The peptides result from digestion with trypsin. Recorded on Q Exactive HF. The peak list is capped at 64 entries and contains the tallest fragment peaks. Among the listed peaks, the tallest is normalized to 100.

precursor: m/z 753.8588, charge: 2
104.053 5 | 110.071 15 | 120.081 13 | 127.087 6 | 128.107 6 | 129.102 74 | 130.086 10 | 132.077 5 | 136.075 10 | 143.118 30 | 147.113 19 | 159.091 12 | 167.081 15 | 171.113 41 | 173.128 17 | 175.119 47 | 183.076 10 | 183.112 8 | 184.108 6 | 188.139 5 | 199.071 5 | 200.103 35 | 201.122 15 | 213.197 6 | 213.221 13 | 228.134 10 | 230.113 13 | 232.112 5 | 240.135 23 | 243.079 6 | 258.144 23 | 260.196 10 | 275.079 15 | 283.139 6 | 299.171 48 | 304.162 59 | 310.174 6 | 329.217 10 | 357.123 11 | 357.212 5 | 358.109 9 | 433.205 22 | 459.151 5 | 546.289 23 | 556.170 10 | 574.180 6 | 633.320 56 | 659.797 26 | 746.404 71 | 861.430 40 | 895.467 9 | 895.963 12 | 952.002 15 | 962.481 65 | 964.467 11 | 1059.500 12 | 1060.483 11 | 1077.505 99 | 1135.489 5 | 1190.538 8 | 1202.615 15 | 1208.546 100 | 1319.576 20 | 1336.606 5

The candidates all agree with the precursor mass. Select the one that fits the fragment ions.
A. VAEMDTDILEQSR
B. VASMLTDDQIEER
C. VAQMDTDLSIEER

Option C, VAQMDTDLSIEER.

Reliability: confident
Peaks accounted for:
104.053 M immonium
143.118 a2+
171.113 b2+
173.128 internal-LS-CO
175.119 y1+
183.112 internal-LS-H2O
200.103 internal-AQ
201.122 internal-LS
299.171 b3+
304.162 y2+
433.205 y3+
546.289 y4+
633.320 y5+
659.797 y11-H2O++
746.404 y6+
861.430 y7+
962.481 y8+
1059.500 y9-H2O+
1060.483 y9-NH3+
1077.505 y9+
1190.538 y10-H2O+
1208.546 y10+
1319.576 y11-NH3+
1336.606 y11+